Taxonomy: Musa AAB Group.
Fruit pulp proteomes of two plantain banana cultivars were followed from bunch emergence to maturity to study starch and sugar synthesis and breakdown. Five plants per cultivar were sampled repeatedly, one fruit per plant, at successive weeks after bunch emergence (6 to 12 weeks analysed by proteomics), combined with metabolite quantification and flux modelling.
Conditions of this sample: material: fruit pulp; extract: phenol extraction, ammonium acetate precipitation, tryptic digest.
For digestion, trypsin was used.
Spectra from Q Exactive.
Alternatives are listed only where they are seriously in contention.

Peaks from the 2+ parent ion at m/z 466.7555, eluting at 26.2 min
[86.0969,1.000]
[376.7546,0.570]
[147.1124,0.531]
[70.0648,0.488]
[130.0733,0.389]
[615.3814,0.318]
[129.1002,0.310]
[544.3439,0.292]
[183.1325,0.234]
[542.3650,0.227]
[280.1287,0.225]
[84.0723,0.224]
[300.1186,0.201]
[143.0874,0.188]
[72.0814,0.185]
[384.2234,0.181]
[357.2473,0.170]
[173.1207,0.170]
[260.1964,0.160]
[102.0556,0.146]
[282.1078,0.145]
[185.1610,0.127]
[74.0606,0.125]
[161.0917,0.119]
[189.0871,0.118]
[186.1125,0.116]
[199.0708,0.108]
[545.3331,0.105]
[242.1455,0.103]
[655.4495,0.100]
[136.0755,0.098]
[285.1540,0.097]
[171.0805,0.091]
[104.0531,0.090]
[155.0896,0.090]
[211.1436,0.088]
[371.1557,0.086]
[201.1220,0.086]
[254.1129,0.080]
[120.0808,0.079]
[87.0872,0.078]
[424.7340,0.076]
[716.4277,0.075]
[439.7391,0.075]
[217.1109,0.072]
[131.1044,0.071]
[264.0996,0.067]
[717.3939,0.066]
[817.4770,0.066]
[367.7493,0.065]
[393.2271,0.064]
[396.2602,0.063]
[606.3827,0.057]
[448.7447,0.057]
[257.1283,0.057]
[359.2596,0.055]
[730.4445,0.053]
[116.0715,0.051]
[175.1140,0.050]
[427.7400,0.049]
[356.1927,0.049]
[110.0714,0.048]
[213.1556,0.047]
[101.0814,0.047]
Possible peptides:
#1 (ac)-SSTAGQVIK: 0.99
PTMs: acetylation on the N-terminus
Molecular formula: C39H69N11O15
Calculated mass: 931.4975 Da
Precursor error: -1.1 ppm
Share of listed intensity explained: 40%
Bonds covered: 5 of 8
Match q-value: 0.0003
Measured neutral mass: 931.496 Da
Identified fragments:
72.0814 V immonium
74.0606 T immonium
86.0969 L/I immonium
102.0556 a1+
129.1002 y1-H2O+
147.1124 y1+
189.0871 a2+
199.0708 b2-H2O+
260.1964 y2+
285.1540 internal GQV
300.1186 b3-H2O+
356.1927 internal AGQV
371.1557 b4-H2O+
393.2271 y8-H2O++
544.3439 y5+
615.3814 y6+
716.4277 y7+